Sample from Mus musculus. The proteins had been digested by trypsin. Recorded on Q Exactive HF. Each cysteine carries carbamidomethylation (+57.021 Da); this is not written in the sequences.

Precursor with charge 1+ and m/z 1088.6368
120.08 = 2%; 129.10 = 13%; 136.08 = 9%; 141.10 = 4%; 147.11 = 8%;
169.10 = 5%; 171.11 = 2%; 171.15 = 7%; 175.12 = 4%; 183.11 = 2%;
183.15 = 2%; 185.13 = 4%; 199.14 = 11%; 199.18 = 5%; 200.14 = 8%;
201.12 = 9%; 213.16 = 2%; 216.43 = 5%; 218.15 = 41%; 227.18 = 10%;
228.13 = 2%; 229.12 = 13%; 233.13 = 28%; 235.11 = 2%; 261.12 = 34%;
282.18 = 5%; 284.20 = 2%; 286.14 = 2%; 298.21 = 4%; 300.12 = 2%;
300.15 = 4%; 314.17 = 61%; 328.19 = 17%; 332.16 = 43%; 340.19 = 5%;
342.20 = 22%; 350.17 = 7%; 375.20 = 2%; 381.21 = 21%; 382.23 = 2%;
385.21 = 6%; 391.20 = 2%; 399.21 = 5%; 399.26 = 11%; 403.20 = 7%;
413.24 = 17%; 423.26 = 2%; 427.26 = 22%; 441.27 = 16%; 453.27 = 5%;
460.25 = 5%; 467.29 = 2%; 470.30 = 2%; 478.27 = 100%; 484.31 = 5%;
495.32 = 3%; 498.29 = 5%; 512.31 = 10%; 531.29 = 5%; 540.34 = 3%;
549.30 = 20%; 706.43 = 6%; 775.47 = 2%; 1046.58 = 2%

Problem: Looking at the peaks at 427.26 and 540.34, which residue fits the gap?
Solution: The peaks are 113.08 apart, matching leucine or isoleucine (L/I) with residue mass 113.08.

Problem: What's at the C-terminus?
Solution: Lysine [K].

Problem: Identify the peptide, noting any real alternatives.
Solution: VVDLLAPYAK
Conf.: 99%
Other candidates: n/a

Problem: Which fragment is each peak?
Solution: 147.11 is y1 | 218.15 is y2 | 381.21 is y3 | 478.27 is y4 | 549.30 is y5 | 775.47 is y7 | 199.14 is b2 | 314.17 is b3 | 427.26 is b4 | 540.34 is b5 | 129.10 is y1-18 | 200.14 is y2-18 | 460.25 is y4-18 | 171.15 is a2 | 399.26 is a4 | 141.10 is AP-28 internal | 169.10 is AP internal | 185.13 is LA internal | 199.18 is LL-28 internal | 201.12 is DL-28 internal | 227.18 is LL internal | 229.12 is DL internal | 233.13 is PY-28 internal | 235.11 is YA internal | 261.12 is PY internal | 282.18 is LAP internal | 298.21 is LLA internal | 328.19 is VDL internal | 332.16 is APY internal | 342.20 is DLL internal | 403.20 is APYA internal | 413.24 is DLLA internal | 441.27 is VDLL internal | 136.08 is immonium Y

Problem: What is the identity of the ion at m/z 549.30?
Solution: The ion y5 gives the peak at m/z 549.30; it corresponds to the last 5 residues (APYAK), charge 1+.

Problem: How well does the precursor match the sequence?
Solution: Expected m/z 1088.6350; deviation +1.6 ppm.

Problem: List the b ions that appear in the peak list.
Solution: b2, b3, b4 and b5.

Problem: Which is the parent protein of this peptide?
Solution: ATP synthase F(1) complex catalytic subunit beta, mitochondrial (Atp5f1b, P56480), residues 189 to 198.